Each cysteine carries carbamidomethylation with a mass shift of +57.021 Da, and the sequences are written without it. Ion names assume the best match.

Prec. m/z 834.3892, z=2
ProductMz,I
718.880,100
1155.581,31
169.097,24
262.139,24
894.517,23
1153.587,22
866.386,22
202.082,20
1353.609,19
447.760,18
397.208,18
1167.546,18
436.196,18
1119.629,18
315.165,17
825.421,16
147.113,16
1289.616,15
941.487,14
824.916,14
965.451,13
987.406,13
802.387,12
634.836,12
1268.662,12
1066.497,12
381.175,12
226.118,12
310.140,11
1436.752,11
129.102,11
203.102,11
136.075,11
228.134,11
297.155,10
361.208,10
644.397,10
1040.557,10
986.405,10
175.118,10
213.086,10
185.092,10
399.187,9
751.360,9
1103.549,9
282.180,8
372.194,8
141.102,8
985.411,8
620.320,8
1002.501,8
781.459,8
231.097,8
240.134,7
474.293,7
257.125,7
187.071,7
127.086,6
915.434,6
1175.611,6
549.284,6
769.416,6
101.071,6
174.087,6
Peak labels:
175.118 y_1 +R
436.196 y_4 +GGM[Oxidation]
549.284 y_5 +I
620.320 y_6 +A
751.360 y_7 +M
866.386 y_8 +D
965.451 y_9 +V
1066.497 y_10 +T
1167.546 y_11 +T
1353.609 y_13 +GE
202.082 b_2 +NS
315.165 b_3 +L
802.387 b_8
1289.616 b_13
1002.501 y_10-CH4SO
1103.549 y_11-CH4SO
297.155 b_3-H2O
174.087 a_2
228.134 int IGG
Plausible peptides:
1. NSLGETTVDMAIGGM[Oxidation]R 99%
Theoretical neutral mass: 1666.7655 Da
Precursor error: -1.0 ppm
Intensity explained: 28%
Bonds covered: 12 of 15
From protein: Citrate synthase (AXG93_4776s1100, A0A176VS79)
Location: 56-71
Organism: Marchantia polymorpha
Observed mass: 1666.764 Da
Residues whose order the peaks leave open: N1-S2, G4-E5, G14-M15

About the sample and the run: The biological material was derived from Marchantia polymorpha. Recorded for this sample: run type: fraction series; material: thallus with rhizoids; pooled conditions: Tak-1, Tak-2, Mpfer-1, Mpmri-1; extract: strong cation exchange fractionation; fraction: SCX fraction 5. The digestion used trypsin. Spectra were acquired by HCD fragmentation; the instrument was Q Exactive Plus.